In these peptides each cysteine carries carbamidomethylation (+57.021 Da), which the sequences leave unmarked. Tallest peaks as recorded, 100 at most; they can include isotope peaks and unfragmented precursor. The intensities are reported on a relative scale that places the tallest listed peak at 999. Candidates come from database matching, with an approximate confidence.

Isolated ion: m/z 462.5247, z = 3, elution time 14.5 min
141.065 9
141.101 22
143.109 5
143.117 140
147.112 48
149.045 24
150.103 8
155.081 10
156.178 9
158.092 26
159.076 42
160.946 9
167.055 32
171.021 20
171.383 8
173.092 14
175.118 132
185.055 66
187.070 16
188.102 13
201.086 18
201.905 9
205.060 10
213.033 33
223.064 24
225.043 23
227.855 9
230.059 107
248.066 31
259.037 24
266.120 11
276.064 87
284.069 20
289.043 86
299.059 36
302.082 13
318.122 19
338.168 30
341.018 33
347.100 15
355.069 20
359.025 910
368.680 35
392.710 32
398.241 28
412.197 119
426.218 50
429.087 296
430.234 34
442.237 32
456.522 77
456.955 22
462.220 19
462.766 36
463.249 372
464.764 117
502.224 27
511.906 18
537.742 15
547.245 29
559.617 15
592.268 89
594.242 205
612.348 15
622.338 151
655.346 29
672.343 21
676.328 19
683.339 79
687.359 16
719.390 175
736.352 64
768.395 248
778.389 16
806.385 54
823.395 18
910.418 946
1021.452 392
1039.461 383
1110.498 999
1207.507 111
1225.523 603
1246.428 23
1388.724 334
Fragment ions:
y1-17 158.09
int(DA-28) 159.08
int(AE-28) 173.09
y1 175.12
int(DA) 187.07
int(AE) 201.09
a2 248.07
b2 276.06
y2-17 318.12
b3 347.10
y5^2 368.68
y6^2 412.20
parent-18^3 456.52
y9-17^2 547.25
y4 594.24
y5 736.35
y7 910.42
y8-18 1021.45
y8 1039.46
y9 1110.50
y10-18 1207.51
y10 1225.52
Ranked matches: {"CDAESSK[+14.0157]CVCR": "90%"}
Chemical formula: C51H88N18O21S3 | Precursor error: -0.8 ppm | Matched intensity: 51% | Bond coverage: 8 of 10 | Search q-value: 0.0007 | Source protein: Complement component C7 (C7, P10643) | Protein positions: 782-792 | Organism: Homo sapiens | Precursor neutral mass: 1384.552 Da

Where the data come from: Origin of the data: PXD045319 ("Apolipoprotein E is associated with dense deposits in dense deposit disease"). The sample comes from Homo sapiens. Conditions of this sample: material: laser-microdissected glomeruli (FFPE kidney biopsy); clinical group: dense deposit disease. The proteins were cleaved with trypsin.